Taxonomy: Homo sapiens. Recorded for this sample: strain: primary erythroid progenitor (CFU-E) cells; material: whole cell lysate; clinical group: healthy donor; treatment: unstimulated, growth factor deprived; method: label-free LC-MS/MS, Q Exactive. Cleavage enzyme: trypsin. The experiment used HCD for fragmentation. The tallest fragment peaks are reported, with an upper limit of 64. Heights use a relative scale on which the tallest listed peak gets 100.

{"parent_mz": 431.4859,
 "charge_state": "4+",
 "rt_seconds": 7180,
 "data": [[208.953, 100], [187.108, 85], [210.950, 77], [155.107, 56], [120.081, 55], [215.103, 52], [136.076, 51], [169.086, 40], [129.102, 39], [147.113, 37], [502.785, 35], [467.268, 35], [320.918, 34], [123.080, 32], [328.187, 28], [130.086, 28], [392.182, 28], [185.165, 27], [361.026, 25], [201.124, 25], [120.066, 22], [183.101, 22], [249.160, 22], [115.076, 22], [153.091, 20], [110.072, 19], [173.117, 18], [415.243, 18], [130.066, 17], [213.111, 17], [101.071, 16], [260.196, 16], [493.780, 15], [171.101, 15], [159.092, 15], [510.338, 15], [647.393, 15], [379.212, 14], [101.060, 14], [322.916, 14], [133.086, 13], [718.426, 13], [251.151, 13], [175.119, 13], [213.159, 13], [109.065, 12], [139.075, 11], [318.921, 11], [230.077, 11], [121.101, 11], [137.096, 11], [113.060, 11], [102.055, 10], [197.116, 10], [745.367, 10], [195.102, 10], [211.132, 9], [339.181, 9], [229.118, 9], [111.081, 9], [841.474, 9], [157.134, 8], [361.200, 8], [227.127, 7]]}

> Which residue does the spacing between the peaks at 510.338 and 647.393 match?
With a residue mass of 137.059, histidine (H) matches the gap of 137.055.

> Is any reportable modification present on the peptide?
None.

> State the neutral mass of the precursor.
1721.914 Da, the result of (m/z minus 1.00728) times 4.

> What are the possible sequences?
DVIYDIASQAHLHLK
Certainty: confident, 99%

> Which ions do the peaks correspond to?
101.071  imm(Q)
110.072  imm(H)
129.102  y1-H2O
130.086  y1-NH3
136.076  imm(Y)
147.113  y1
187.108  a2
215.103  b2
260.196  y2
328.187  b3
392.182  internal-IYD
467.268  y8++
493.780  y9-H2O++
502.785  y9++
510.338  y4
647.393  y5